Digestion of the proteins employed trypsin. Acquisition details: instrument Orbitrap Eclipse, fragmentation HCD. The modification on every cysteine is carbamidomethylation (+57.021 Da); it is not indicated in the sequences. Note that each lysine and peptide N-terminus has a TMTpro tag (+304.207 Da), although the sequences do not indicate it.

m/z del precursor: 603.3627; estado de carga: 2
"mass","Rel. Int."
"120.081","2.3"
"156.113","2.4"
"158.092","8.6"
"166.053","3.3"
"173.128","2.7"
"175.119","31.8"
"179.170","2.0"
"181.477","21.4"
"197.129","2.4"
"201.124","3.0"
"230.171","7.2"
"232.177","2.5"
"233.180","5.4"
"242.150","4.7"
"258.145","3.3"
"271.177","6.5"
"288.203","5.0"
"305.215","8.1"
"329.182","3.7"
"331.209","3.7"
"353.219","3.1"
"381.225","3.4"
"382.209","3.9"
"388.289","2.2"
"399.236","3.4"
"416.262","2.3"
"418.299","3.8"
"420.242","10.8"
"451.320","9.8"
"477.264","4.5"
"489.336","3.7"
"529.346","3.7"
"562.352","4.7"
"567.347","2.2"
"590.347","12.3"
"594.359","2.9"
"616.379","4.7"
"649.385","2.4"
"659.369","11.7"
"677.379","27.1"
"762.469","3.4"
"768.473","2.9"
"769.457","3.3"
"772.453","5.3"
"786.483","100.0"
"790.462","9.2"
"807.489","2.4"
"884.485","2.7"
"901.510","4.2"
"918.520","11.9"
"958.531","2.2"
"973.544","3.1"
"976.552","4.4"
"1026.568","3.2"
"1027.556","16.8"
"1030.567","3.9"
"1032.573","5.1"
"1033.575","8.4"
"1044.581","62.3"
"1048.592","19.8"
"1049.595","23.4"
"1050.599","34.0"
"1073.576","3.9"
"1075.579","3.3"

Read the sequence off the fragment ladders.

The precursor at m/z 603.3627 with charge 2+ has a neutral mass of 1204.711 Da.

Beginning at water plus a proton (19.018), read the y ions from the C-terminus:
y1 175.119: +156.101 = R
y2 288.203: +113.084 = L/I
y3 416.262: +128.059 = Q
y4 529.346: +113.084 = L/I
y5 616.379: +87.033 = S
y7 786.483: +170.104 = tentatively A + V, or G + L/I, order unknown
MH+ minus the last y ion: 419.24 = D with the terminal +304.21

b series read N-terminus first; origin at a proton (1.007):
b1 420.242: +419.235 = D with the terminal +304.21
b2 477.264: +57.022 = G
b3 590.347: +113.083 = L/I
b4 677.379: +87.032 = S
b5 790.462: +113.083 = L/I
b6 918.520: +128.058 = Q
Remaining mass between the last b ion and MH+ - H2O: 269.19 = tentatively L/I + R, order unknown

Calculated mass 1204.710 Da; matched peptide DGLSLQLR. Telling L from I takes more than these masses.

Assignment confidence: confident, 99%
Annotated peaks: 158.09 = y1-NH3 | 173.13 = int(LS-CO) | 175.12 = y1 | 201.12 = int(LS) | 242.15 = int(LQ) | 258.15 = int(GLS) | 271.18 = y2-NH3 | 288.20 = y2 | 305.22 = intact tag | 329.18 = int(SLQ) | 399.24 = y3-NH3 | 416.26 = y3 | 420.24 = b1 | 477.26 = b2 | 529.35 = y4 | 562.35 = a3 | 590.35 = b3 | 594.36 = p-H2O^2+ | 616.38 = y5 | 649.39 = a4 | 659.37 = b4-H2O | 677.38 = b4 | 762.47 = a5 | 768.47 = y7-H2O | 769.46 = y7-NH3 | 772.45 = b5-H2O | 786.48 = y7 | 790.46 = b5 | 918.52 = b6